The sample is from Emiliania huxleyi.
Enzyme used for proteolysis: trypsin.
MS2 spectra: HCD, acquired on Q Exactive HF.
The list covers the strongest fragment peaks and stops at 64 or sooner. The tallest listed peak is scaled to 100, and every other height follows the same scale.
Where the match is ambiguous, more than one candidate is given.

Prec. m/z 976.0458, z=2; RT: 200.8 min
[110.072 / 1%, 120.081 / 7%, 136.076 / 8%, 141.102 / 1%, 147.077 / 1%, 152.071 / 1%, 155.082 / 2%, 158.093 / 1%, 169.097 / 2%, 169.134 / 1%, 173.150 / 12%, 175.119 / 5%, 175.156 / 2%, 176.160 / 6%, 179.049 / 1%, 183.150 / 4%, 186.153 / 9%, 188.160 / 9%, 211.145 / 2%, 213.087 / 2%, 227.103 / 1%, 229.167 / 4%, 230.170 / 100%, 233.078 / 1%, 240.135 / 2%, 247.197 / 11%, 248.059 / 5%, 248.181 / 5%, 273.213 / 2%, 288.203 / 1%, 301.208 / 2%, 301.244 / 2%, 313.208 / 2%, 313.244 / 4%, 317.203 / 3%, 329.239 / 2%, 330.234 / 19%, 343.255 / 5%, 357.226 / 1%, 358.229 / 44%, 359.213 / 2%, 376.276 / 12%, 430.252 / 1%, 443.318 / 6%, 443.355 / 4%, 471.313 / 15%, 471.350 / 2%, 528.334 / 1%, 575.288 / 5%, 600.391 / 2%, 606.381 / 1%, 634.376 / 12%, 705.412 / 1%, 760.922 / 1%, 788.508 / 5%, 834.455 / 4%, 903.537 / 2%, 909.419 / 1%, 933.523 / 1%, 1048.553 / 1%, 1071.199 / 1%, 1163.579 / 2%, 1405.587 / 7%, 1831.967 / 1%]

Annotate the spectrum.
m/z 788.51: y5
m/z 903.54: y6 +D
m/z 358.23: b1 +(tmt)-Q
m/z 471.31: b2 +L
m/z 634.38: b3 +Y
m/z 705.41: b4 +A
m/z 834.46: b5 +E
m/z 933.52: b6 +V
m/z 1048.55: b7 +D
m/z 1163.58: b8 +D
m/z 760.92: b9++ +K(tmt)
m/z 330.23: a1
m/z 443.32: a2
m/z 606.38: a3
m/z 600.39: K(tmt)IE internal
m/z 136.08: imm Y
m/z 230.17: whole tag

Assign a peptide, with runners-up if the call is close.
(tmt)-QLYAEVDDK(tmt)IEGL [0.99]

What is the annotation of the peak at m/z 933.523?
m/z 933.523, ion b6, the first 6 residues (QLYAEV), charge 1+.

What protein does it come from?
magnesium chelatase (EMIHUDRAFT_309350, R1F8J6), residues 1315 to 1327 (shared; other genes: 2).